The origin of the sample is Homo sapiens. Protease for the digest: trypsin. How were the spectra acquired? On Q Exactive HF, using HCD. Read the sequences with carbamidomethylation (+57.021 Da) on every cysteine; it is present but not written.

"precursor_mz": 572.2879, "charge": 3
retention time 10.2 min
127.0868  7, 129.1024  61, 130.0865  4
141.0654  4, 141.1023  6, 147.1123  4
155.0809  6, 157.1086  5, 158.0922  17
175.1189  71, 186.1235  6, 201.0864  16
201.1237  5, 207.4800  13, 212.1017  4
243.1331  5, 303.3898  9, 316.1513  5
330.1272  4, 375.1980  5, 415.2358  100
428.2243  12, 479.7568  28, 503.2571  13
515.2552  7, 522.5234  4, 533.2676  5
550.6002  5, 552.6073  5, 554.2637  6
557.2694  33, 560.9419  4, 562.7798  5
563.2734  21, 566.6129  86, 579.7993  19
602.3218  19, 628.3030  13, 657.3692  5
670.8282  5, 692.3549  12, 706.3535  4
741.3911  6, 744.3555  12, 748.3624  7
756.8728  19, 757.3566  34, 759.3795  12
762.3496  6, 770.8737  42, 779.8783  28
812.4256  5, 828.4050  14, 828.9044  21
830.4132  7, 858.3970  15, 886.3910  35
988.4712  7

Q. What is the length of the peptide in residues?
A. The peptide is 15 residues long.

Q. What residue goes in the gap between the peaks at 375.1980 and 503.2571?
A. The step is 128.0591; glutamine (Q) has residue mass 128.0586 and matches it.

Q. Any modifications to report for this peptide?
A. No modification to report.

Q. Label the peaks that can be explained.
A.
157.11  y1-H2O+
158.09  y1-NH3+
175.12  y1+
201.09  internal AE
330.13  internal AEE
375.20  y3+
415.24  y7++
428.22  b4+
479.76  y8++
503.26  y4+
557.27  b5+
566.61  p-NH3+++
579.80  y10++
602.32  y5+
628.30  b6+
670.83  b12++
706.35  b13++
741.39  y6-NH3+
744.36  y13++
757.36  b7+
762.35  b14-NH3++
770.87  b14++
779.88  y14++
812.43  y7-NH3+
858.40  a8+
886.39  b8+

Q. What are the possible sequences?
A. RAAEEAEEARVQAER
Conf.: firm
Also possible: none close

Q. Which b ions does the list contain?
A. b4, b5, b6, b7, b8, b12, b13 and b14.

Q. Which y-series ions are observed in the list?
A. y1, y3, y4, y5, y7, y8, y10, y13 and y14.

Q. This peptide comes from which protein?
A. Plectin (PLEC, Q15149), residues 2225 to 2239.

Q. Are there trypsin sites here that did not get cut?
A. 2, namely after R1 and R10.